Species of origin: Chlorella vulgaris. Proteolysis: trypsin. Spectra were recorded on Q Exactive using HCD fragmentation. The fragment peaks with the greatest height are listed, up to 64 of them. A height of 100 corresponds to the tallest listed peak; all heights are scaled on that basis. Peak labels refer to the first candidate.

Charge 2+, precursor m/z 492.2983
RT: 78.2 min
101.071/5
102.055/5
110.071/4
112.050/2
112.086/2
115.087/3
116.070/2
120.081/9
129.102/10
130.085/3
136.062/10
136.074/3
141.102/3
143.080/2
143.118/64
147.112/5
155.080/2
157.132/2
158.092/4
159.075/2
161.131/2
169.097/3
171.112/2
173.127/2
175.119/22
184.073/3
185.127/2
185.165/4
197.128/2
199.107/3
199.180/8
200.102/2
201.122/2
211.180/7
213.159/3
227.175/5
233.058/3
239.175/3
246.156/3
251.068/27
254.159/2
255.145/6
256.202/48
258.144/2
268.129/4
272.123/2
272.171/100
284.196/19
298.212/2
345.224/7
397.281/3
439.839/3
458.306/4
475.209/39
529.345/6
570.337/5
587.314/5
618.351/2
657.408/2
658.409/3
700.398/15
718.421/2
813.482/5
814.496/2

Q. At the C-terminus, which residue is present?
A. Arginine [R].

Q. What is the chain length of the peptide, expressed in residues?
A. 8 residues long.

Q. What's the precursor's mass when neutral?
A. Result 982.582 Da; calc: (m/z − 1.00728) × 2.

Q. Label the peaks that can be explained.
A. {"272.171": "y2", "143.118": "a1", "256.202": "a2", "175.119": "y1", "284.196": "b2", "700.398": "y6", "199.180": "internal LI-CO", "255.145": "y2-NH3", "227.175": "internal LI", "813.482": "y7", "587.314": "y5", "185.165": "internal IV-CO", "158.092": "y1-NH3", "213.159": "internal IV", "397.281": "b3", "112.086": "imm. R-NH3", "254.159": "y2-H2O", "201.122": "internal VT", "171.112": "b1", "173.127": "internal VT-CO"}

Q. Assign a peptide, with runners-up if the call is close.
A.
* [+57.0215]-LLIVTDPR, probability 90%

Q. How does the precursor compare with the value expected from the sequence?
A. m/z calculated: 492.2978. Resulting error: +0.9 ppm.